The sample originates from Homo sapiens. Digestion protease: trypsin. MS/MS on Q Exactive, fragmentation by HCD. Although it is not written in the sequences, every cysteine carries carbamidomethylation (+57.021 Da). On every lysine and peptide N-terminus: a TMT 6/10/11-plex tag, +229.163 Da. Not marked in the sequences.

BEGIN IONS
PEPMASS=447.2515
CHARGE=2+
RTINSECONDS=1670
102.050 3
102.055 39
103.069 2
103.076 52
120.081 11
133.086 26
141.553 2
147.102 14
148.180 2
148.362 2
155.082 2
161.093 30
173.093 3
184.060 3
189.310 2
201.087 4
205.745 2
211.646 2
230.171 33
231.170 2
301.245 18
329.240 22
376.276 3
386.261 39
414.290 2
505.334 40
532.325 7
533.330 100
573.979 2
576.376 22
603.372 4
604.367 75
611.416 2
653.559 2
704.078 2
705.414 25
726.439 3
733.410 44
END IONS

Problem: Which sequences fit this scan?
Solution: VGFAEAA
Certainty: 0.90
Other contenders: -

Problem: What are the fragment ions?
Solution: 102.055 is immonium E | 120.081 is immonium F | 161.093 is y2 | 173.093 is int(AE-CO) | 201.087 is int(AE) | 230.171 is whole tag | 301.245 is a1 | 329.240 is b1 | 386.261 is b2 | 505.334 is a3 | 533.330 is b3 | 576.376 is a4 | 604.367 is b4 | 705.414 is a5 | 733.410 is b5

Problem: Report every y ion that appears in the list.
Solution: y2.

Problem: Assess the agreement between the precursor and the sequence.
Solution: Taking 447.2501 as the calculated m/z, the error equals +3.0 ppm.

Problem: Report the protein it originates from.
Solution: Cathepsin D (CTSD, P07339), residues 404 to 410.